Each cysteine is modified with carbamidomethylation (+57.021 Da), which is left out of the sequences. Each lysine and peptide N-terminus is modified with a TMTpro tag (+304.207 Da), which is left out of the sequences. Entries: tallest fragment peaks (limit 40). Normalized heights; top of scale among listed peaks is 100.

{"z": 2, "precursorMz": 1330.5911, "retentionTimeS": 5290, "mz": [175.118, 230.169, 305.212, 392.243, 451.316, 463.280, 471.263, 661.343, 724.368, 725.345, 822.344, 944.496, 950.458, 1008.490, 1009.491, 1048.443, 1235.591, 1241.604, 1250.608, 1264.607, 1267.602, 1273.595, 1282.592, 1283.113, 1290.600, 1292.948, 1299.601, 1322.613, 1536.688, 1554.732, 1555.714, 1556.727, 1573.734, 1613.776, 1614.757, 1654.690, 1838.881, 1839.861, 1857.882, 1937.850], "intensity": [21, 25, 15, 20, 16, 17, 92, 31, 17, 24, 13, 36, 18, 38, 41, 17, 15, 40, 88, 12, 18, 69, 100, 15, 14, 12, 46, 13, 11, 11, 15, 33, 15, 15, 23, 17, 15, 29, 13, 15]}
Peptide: SAM[Oxidation]DSPVPASMFAPEPSS[Phospho]PGAAR - highly likely, 85%
Theoretical neutral mass: 2659.1984 Da
Precursor mass error: -11.6 ppm
Matched intensity: 42%
Organism: Homo sapiens
Fragment ions: y1 = 175.12 | tag ion = 305.21 | b1 = 392.24 | b2 = 463.28 | y5 = 471.26 | b4-CH4SO = 661.34 | y8-H3PO4 = 724.37 | b4 = 725.35 | y8 = 822.34 | b7-CH4SO = 944.50 | y10-H3PO4 = 950.46 | b7 = 1008.49 | b7 isotope = 1009.49 | y10 = 1048.44 | y13-H3PO4 = 1299.60 | y16-H3PO4 = 1554.73

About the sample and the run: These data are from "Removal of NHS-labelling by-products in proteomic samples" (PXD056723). The study covers Homo sapiens and Bos taurus. The sample: strain: Expi293; material: cell line tryptic peptides; treatment: pooled quench conditions; extract: phosphopeptide enriched (Zr IMAC); pooled channels: Tris, hydroxylamine, methylamine quench. Protease: trypsin. Data were collected with HCD fragmentation on Orbitrap Ascend.